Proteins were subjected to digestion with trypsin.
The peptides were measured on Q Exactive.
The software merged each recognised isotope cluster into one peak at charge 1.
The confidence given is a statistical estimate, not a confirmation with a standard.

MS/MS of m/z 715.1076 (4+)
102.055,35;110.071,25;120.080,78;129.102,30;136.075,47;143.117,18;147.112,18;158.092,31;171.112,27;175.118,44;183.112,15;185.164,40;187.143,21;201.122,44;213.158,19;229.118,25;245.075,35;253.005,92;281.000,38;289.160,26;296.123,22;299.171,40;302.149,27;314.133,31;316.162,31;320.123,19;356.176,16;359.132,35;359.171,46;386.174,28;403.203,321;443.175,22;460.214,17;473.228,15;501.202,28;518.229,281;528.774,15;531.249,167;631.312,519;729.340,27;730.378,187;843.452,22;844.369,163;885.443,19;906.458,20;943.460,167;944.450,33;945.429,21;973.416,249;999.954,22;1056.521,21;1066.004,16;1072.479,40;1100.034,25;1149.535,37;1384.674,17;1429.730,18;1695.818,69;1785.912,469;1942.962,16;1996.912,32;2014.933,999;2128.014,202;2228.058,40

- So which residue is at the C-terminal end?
  Residue: arginine (R).

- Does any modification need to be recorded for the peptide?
  No, there is none to report.

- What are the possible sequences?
  RSDTAPTDEVPQRLEFGDLVIDNGGR
Certainty: very strong

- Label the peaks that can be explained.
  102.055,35 [immonium E];110.071,25 [?];120.080,78 [immonium F];129.102,30 [?];136.075,47 [?];143.117,18 [?];147.112,18 [?];158.092,31 [y1-NH3];171.112,27 [?];175.118,44 [y1];183.112,15 [?];185.164,40 [internal-LV-CO];187.143,21 [?];201.122,44 [internal-EV-CO];213.158,19 [internal-LV];229.118,25 [internal-EV];245.075,35 [internal-DE];253.005,92 [?];281.000,38 [?];289.160,26 [y3];296.123,22 [internal-PTD-H2O];299.171,40 [?];302.149,27 [?];314.133,31 [internal-PTD];316.162,31 [y6++];320.123,19 [internal-FGD];356.176,16 [b7-H2O++];359.132,35 [?];359.171,46 [?];386.174,28 [y4-NH3];403.203,321 [y4];443.175,22 [internal-PTDE];460.214,17 [b4];473.228,15 [?];501.202,28 [y5-NH3];518.229,281 [y5];528.774,15 [?];531.249,167 [b5];631.312,519 [y6];729.340,27 [?];730.378,187 [y7];843.452,22 [?];844.369,163 [b8];885.443,19 [?];906.458,20 [?];943.460,167 [?];944.450,33 [?];945.429,21 [?];973.416,249 [b9];999.954,22 [?];1056.521,21 [y19-NH3++];1066.004,16 [?];1072.479,40 [b10];1100.034,25 [?];1149.535,37 [?];1384.674,17 [?];1429.730,18 [?];1695.818,69 [b15];1785.912,469 [y16];1942.962,16 [?];1996.912,32 [b18-H2O];2014.933,999 [b18];2128.014,202 [b19];2228.058,40 [?]